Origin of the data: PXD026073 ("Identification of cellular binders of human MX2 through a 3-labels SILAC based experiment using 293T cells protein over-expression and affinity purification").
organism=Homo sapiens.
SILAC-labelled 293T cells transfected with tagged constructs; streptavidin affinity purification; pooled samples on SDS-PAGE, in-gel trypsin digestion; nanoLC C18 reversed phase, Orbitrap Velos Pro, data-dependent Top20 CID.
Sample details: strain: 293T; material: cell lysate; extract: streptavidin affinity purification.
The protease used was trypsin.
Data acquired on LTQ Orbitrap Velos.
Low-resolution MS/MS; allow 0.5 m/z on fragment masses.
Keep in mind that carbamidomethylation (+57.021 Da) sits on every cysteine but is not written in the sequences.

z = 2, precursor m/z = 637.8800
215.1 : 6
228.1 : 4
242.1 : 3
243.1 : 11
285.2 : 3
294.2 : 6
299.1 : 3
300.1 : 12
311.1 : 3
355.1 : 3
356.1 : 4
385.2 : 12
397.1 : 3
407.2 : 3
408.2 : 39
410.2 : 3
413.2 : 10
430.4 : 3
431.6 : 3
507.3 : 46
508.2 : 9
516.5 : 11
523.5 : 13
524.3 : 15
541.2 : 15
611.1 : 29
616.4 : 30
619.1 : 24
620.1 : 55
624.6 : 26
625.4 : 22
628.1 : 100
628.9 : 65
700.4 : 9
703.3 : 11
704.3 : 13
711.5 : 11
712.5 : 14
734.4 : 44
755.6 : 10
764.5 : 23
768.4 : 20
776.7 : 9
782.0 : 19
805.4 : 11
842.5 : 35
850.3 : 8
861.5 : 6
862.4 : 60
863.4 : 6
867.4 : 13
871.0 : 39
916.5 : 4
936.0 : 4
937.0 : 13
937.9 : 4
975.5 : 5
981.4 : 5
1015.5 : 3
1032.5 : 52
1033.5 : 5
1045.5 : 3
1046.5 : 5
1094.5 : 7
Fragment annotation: y2 +LR(+6) at 294.2, y3 +N at 408.2, y4 +V at 507.3, y6 +NL at 734.4, y7 +Q at 862.4, y7 2+ at 431.6, y8 +L at 975.5, y9 +G at 1032.5, b2 +IE at 243.1, b3 +G at 300.1, b4 +L at 413.2, b5 +Q at 541.2, b7 +NL at 768.4, b8 +V at 867.4, b9 +N at 981.4, b10 +L at 1094.5, y9-NH3 at 1015.5, b5-NH3 at 524.3, b8-NH3 at 850.3, a2 at 215.1, a4 at 385.2, y4 isotope at 508.2, y7 isotope at 863.4, y9 isotope at 1033.5
Putative peptide: IEGLQNLVNLR(+6)
Conf.: 99%
Modifications: a heavy SILAC label on R11 | Intensity explained: 39% | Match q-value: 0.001 | From protein: Protein phosphatase 1 regulatory subunit 7 (PPP1R7, Q15435) | Location: 245-255 | Stretches of unproven order: I1-E2, N6-L7